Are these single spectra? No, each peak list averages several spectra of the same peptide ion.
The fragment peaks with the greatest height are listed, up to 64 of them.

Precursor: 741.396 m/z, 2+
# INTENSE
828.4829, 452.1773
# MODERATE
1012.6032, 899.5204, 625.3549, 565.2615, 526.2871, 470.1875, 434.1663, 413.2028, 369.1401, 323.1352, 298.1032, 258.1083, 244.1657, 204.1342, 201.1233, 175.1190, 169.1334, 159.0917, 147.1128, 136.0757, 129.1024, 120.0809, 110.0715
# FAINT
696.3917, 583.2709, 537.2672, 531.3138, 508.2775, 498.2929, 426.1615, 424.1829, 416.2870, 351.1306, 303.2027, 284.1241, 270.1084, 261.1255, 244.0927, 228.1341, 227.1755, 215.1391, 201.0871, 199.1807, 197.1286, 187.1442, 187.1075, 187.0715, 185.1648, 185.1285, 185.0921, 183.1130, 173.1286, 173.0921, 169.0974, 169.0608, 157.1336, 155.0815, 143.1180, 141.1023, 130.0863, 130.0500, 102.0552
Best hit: E(pyro)GEATLAPSLDLVGK - secure
Formula: C65H108N16O23; Calculated mass: 1480.7773 Da; Matched intensity: 71%; Backbone bonds with an ion: 11 of 14
Labelled peaks: 102.0552: imm. E; 129.1024: y1-H2O; 130.0863: y1-NH3; 141.1023: internal-AP-CO; 147.1128: y1; 155.0815: internal-AT-H2O; 157.1336: internal-LA-CO; 169.0608: b2; 169.0974: internal-AP; 173.0921: internal-AT; 173.1286: internal-SL-CO; 183.1130: internal-SL-H2O; 185.0921: internal-PS; 185.1285: internal-LA; 187.0715: internal-GE; 187.1075: y2-NH3; 187.1442: internal-TL-CO; 197.1286: internal-TL-H2O; 201.0871: internal-EA; 201.1233: internal-SL; 204.1342: y2; 215.1391: internal-TL; 258.1083: internal-GEA; 270.1084: a3; 298.1032: b3; 303.2027: y3; 351.1306: b4-H2O; 369.1401: b4; 413.2028: internal-PSLD; 416.2870: y4; 452.1773: b5-H2O; 470.1875: b5; 498.2929: y10-NH3²⁺; 526.2871: internal-PSLDL; 531.3138: y5; 565.2615: b6-H2O; 583.2709: b6; 625.3549: internal-PSLDLV; 828.4829: y8; 899.5204: y9; 1012.6032: y10

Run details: Sampled organism(s): Escherichia coli. Fragmentation was done with HCD.